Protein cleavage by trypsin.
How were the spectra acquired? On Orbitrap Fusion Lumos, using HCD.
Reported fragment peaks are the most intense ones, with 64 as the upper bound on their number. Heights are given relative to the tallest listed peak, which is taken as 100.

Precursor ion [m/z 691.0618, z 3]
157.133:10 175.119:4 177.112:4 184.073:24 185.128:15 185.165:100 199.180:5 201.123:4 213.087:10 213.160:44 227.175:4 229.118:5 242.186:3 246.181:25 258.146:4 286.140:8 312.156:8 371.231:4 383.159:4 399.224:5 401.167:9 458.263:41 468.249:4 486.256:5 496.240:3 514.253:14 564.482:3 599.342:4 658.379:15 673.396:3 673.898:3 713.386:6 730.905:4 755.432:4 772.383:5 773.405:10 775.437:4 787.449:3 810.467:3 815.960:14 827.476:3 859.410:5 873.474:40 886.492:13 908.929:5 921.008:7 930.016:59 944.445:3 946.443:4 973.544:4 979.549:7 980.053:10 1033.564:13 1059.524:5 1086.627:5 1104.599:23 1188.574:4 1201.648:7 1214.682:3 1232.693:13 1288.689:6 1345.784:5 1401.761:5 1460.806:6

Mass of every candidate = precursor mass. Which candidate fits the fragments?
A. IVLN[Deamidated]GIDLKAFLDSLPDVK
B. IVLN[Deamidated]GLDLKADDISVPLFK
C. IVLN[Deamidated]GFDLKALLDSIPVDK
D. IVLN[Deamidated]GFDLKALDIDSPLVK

IVLN[Deamidated]GIDLKAFLDSLPDVK, listed as A. Number of matched b and y ions: 18 for A, 13 for B, 10 for C and 9 for D.

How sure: 99%
Fragment annotation: 185.165 -> a2 | 201.123 -> internal SL | 213.087 -> internal PD | 213.160 -> b2 | 229.118 -> internal LN[Deamidated] | 242.186 -> internal LK | 246.181 -> y2 | 286.140 -> internal LN[Deamidated]G | 312.156 -> internal PDV | 399.224 -> internal LN[Deamidated]GI | 401.167 -> internal N[Deamidated]GID | 458.263 -> y4 | 658.379 -> y6 | 673.396 -> y12(2+) | 673.898 -> y12(2+) iso1 | 730.905 -> y13(2+) | 773.405 -> y7 | 787.449 -> y14(2+) | 815.960 -> y15(2+) | 873.474 -> y16(2+) | 886.492 -> y8 | 921.008 -> y17-H2O(2+) | 930.016 -> y17(2+) | 979.549 -> y18(2+) | 980.053 -> y18(2+) iso1 | 1033.564 -> y9 | 1104.599 -> y10 | 1214.682 -> y11-H2O | 1232.693 -> y11 | 1345.784 -> y12 | 1460.806 -> y13